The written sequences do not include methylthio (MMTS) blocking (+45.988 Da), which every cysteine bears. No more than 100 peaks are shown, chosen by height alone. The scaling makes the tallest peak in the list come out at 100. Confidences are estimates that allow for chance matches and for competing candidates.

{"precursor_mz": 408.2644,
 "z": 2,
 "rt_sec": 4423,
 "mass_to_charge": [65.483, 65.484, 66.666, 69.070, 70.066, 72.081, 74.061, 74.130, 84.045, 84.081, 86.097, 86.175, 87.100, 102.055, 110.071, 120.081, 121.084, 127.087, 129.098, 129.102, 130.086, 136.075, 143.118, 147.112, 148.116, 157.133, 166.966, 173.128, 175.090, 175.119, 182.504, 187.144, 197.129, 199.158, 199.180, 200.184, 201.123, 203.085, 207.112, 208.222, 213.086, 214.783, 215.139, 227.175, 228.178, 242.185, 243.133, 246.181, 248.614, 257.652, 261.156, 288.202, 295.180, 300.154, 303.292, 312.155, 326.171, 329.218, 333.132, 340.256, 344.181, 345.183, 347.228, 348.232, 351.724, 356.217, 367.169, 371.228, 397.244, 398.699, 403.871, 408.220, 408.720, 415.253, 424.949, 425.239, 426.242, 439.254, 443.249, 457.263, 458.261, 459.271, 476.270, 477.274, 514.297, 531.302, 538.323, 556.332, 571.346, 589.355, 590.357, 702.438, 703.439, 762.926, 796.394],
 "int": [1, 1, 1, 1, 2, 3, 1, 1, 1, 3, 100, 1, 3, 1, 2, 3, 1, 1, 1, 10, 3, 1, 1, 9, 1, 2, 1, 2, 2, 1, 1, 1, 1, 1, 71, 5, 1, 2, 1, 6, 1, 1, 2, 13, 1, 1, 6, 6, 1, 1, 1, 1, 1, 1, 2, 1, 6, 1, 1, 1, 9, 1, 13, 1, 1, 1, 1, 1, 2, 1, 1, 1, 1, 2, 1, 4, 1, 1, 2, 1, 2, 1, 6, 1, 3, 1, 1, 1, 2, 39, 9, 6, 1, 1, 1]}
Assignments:
* 147.112 = y1
* 246.181 = y2
* 347.228 = y3
* 476.270 = y4
* 589.355 = y5
* 295.180 = y5(2+)
* 702.438 = y6
* 351.724 = y6(2+)
* 227.175 = b2
* 340.256 = b3
* 129.102 = y1-H2O
* 130.086 = y1-NH3
* 329.218 = y3-H2O
* 458.261 = y4-H2O
* 571.346 = y5-H2O
* 199.180 = a2
* 173.128 = internal-TV-CO
* 201.123 = internal-TV
* 215.139 = internal-LE-CO
* 243.133 = internal-LE
* 326.171 = internal-LET-H2O
* 344.181 = internal-LET
* 356.217 = internal-ILE
* 443.249 = internal-LETV
* 457.263 = internal-ILET
* 72.081 = Imm-V
* 74.061 = Imm-T
* 84.045 = Imm-E-H2O
* 84.081 = Imm-K-NH3
* 86.097 = Imm-L/I
* 102.055 = Imm-E
* 87.100 = Imm-L/I iso1
* 148.116 = y1 iso1
* 200.184 = a2 iso1
* 228.178 = b2 iso1
* 345.183 = internal-LET iso1
* 348.232 = y3 iso1
* 477.274 = y4 iso1
* 590.357 = y5 iso1
* 703.439 = y6 iso1
Candidate: LILETVK, probability 99%
PTMs: none
Molecular formula: C38H70N8O11
Calculated mass: 814.5164 Da
Precursor error: -2.6 ppm
Explained intensity: 87%
Bond coverage: 6 of 6
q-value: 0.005
Protein's organism: Mus musculus
Residues whose order the peaks leave open: none

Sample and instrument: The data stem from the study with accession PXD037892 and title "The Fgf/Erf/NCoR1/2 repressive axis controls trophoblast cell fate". Organism: Mus musculus. Recorded for this sample: strain: TSGFP trophoblast stem cell line; material: trophoblast stem cells; genotype: Tbl1x-3xFlag overexpression; treatment: PD0325901; dose: 3 µM; extract: anti-FLAG co-immunoprecipitation of nuclear extract, on-bead digest; method: Q Exactive HF. Peptides were generated by digestion with trypsin. Fragmentation was carried out by HCD.